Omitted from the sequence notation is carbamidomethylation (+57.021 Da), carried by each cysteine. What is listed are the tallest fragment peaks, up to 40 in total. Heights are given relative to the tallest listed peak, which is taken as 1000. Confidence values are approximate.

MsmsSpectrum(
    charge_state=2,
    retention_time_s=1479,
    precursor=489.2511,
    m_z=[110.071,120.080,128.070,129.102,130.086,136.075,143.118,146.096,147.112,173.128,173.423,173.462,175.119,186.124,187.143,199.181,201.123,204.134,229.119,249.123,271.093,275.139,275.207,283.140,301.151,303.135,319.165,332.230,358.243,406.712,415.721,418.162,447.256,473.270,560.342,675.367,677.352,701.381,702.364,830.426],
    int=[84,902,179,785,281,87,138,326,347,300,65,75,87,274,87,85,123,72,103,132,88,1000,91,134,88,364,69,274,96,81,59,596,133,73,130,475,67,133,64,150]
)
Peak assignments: no ion series assigned
Putative IDs: unassigned

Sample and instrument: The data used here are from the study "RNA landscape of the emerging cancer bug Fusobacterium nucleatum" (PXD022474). This one is from Fusobacterium nucleatum subsp. nucleatum ATCC 23726. The protease used was trypsin. Acquisition details: instrument Orbitrap Fusion, fragmentation HCD.